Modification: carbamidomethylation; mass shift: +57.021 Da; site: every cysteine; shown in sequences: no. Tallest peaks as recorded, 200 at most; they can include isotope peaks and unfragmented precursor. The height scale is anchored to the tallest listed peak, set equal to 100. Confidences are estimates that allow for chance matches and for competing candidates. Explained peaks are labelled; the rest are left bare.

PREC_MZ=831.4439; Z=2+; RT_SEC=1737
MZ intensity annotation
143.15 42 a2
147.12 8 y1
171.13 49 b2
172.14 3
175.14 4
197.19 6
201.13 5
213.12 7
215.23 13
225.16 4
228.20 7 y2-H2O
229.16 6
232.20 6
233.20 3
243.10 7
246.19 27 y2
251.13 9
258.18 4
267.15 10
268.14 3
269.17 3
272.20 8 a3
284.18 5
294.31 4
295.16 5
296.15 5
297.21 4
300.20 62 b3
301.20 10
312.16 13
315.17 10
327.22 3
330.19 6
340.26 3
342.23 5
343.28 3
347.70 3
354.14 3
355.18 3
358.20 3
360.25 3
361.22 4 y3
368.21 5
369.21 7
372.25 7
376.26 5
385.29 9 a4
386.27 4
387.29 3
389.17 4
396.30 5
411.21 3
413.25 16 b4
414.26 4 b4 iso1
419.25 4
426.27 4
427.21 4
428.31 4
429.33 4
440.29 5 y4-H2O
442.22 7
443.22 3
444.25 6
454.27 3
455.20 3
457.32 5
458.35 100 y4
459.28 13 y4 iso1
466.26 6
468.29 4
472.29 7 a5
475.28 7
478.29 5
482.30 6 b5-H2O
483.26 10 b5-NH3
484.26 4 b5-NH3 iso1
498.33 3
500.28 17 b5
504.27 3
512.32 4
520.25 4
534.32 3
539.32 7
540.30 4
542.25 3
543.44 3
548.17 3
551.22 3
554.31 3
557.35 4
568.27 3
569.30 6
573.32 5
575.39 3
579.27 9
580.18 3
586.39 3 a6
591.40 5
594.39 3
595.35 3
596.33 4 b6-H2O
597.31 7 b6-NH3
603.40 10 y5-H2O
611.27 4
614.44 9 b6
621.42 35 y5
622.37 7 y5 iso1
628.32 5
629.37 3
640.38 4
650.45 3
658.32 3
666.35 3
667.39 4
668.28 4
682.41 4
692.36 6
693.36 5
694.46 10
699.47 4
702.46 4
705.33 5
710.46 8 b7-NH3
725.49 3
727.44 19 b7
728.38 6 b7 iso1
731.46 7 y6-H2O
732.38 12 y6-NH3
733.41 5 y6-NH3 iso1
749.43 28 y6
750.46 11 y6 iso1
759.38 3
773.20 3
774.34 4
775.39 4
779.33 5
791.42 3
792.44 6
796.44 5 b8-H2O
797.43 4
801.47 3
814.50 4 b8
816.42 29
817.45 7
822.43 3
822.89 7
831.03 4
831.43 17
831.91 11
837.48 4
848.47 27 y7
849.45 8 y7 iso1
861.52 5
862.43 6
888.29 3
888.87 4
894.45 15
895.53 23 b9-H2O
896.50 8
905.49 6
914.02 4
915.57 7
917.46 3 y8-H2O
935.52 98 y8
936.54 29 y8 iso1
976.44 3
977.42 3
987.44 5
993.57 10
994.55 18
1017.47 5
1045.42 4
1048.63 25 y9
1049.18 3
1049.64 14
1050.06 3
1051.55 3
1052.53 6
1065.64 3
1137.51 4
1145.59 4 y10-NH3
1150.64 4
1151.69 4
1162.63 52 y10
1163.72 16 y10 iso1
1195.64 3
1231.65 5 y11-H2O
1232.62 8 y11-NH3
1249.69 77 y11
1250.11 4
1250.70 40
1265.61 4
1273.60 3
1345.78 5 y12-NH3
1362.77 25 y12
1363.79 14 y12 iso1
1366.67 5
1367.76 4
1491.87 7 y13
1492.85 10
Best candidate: AVEISNLSVQYPDVK, 99%
Theoretical neutral mass: 1660.8672 Da; Error: +3.6 ppm; Bonds covered: 13 of 14; From protein: ABC transporter related (Nmar_1654, A9A1N5); Location: 4-18; Neutral mass: 1660.873 Da; Order not fixed by the main ion series: A1-V2

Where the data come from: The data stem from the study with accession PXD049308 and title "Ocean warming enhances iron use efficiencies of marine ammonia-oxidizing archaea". Sampled organism(s): Nitrosopumilus maritimus SCM1. Sample details: strain: SCM1; material: whole cells; medium: trace metal clean medium with 1 mM ammonia. Digest: trypsin. Data acquired on Orbitrap Fusion. The fragment scans are low resolution (about ±0.5 m/z).